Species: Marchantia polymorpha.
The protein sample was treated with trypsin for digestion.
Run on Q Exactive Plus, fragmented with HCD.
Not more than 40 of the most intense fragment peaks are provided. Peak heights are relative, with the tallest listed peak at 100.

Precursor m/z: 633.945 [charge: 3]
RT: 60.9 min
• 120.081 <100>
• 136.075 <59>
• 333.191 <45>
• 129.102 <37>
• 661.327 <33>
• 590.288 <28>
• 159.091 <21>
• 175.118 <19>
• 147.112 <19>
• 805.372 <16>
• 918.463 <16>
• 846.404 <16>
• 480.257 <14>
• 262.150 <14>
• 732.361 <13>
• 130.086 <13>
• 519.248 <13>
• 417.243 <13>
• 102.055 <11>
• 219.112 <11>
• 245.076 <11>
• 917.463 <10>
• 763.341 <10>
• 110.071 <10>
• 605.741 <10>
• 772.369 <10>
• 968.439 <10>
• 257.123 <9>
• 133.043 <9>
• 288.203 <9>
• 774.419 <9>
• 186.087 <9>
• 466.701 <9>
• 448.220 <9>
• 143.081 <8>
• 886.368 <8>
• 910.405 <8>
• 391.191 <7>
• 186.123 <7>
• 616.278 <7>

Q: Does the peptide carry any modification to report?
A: Yes, namely carbamidomethylation on C7.

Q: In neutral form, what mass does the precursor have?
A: 1898.813 Da [(m/z − 1.00728) × 3].

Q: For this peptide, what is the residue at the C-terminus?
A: Lysine (K).

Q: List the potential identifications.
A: KVDHYEC(cam)YDELDWK
Certainty: 99%
Runners-up: none

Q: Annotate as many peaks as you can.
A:
y1: 147.112
y2: 333.191
y3: 448.220
y6: 805.372
y7: 968.439
y13++: 886.368
b4: 480.257
b6: 772.369
b7++: 466.701
b9++: 605.741
y1-H2O: 129.102
y1-NH3: 130.086
immonium E: 102.055
immonium H: 110.071
immonium C(cam): 133.043
immonium Y: 136.075
immonium W: 159.091
Likely co-fragmented peptide: GNKDEAFFAANAAAQESR [z=3] - y1 175.118, y2 262.150, y3 391.191, y4 519.248, y5 590.288, y6 661.327, y7 732.361, y8 846.404